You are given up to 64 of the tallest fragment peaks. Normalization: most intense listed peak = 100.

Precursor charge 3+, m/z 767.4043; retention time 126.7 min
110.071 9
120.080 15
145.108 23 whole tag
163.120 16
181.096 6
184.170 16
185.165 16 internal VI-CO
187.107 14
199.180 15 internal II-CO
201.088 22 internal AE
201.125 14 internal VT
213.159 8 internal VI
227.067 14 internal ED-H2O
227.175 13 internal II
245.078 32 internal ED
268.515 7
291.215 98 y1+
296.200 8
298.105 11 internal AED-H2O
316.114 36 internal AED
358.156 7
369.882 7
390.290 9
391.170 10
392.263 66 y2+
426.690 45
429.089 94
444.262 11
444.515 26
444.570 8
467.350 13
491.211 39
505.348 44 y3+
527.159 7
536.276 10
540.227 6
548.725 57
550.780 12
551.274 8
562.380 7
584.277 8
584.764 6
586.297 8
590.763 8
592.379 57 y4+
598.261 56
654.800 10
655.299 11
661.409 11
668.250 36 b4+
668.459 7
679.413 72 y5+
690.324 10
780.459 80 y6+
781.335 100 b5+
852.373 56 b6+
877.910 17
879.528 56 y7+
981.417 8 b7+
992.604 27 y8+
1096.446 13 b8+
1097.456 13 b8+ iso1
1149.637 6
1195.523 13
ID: (+144.10)-EM(+15.99)SC(+57.02)IAEDVIIVTSSLTK(+144.10)
Confidence: 0.99
Mods: an iTRAQ 4-plex tag on the N-terminus, oxidation on M2, carbamidomethylation on C4 and an iTRAQ 4-plex tag on K18
Theoretical neutral mass: 2299.1895 Da
Intensity explained: 59%
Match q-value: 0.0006
Protein's organism: Homo sapiens

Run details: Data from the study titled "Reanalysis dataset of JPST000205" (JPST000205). The sample was obtained from Homo sapiens. Recorded for this sample: strain: HCT116; material: cells; health: colorectal cancer; itraq mix: metastatic clone (116, 117) vs non-metastatic parent clone (114, 115). The sample was digested using trypsin. The instrument in this experiment was LTQ Orbitrap Velos.